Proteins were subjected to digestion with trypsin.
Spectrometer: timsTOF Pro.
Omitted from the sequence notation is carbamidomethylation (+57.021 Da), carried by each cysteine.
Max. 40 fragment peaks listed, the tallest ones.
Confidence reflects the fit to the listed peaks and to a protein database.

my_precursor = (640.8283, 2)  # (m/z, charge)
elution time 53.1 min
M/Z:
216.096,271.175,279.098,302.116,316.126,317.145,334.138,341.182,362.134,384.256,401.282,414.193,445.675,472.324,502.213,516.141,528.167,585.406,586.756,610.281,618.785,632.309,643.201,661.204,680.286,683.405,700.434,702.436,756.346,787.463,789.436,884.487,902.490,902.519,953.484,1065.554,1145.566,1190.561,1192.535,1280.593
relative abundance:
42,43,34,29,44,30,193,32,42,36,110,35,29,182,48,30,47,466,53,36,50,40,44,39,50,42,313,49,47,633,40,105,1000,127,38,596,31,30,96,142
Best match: TNYDSDIALIR (prob. 0.99)
Formula: C55H89N15O20 | Monoisotopic mass: 1279.6408 Da | Error: +0.9 ppm | Bonds covered: 7 of 10 | Neutral mass: 1279.642 Da | Order taken from the database: T1-N2, L9-R11
Annotated peaks:
b2	216.096
y2-NH3	271.175
YD internal	279.098
b3-NH3	362.134
y3-NH3	384.256
y3	401.282
y4	472.324
y5	585.406
parent-NH3++	632.309
y6-NH3	683.405
y6	700.434
y7	787.463
y8-H2O	884.487
y8	902.490
y9	1065.554